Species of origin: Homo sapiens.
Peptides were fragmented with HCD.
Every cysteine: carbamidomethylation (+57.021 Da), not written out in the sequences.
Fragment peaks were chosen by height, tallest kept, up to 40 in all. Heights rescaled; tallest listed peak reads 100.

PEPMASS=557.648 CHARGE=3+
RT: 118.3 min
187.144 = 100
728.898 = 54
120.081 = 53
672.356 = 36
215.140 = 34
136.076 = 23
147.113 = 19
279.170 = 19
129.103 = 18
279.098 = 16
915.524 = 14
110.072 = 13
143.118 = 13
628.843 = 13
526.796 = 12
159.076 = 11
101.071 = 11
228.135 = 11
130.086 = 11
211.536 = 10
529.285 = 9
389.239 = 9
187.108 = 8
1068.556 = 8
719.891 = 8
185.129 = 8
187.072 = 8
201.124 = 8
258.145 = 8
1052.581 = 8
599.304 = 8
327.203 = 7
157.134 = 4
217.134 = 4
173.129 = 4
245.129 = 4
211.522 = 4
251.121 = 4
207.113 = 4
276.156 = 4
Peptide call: TLLSGFHALRADLEK 99%
PTMs: none; Elemental formula: C75H123N21O22; Monoisotopic mass: 1669.9152 Da; Observed mass: 1669.922 Da
Assigned peaks:
a(2): 187.144
y(13)++: 728.898
imm. F: 120.081
y(12)++: 672.356
b(2): 215.140
y(1): 147.113
y(1)-H2O: 129.103
y(8): 915.524
imm. H: 110.072
y(11)++: 628.843
y(9)++: 526.796
internal AD-CO: 159.076
y(1)-NH3: 130.086
y(3): 389.239
y(13)-H2O++: 719.891
internal AL: 185.129
internal AD: 187.072
internal LS: 201.124
y(2)-H2O: 258.145
y(9): 1052.581
internal AL-CO: 157.134
internal LS-CO: 173.129
y(2): 276.156